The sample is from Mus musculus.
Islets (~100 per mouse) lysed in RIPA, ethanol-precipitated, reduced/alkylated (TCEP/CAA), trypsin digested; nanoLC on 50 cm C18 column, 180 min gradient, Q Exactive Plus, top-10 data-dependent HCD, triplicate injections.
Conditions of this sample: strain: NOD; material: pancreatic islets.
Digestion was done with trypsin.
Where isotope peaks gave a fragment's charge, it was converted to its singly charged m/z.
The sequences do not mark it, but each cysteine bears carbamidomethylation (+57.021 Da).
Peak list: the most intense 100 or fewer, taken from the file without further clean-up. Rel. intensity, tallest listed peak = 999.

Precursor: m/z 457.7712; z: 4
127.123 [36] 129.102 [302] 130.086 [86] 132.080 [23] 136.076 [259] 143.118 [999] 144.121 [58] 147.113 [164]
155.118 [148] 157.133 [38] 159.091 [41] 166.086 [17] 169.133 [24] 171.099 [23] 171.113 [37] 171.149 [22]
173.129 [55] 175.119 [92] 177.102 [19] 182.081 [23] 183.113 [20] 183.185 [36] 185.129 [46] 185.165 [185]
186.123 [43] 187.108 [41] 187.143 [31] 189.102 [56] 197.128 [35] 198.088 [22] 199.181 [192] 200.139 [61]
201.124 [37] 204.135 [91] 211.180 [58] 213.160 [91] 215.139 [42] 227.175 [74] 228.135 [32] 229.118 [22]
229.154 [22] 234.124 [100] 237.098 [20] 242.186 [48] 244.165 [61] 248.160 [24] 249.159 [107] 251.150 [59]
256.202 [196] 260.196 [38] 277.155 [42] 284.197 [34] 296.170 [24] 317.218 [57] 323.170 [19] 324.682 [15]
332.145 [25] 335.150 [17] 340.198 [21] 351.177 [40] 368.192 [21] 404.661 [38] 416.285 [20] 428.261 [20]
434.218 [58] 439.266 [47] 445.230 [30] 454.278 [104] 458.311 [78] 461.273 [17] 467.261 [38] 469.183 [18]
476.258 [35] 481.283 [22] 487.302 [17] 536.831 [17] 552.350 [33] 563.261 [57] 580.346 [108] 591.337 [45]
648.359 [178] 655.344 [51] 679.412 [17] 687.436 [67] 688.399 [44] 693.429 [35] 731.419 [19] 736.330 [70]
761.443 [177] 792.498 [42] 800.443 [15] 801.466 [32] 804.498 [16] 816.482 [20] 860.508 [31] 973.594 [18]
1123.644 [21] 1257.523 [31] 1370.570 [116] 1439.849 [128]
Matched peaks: none
Top candidate: unidentified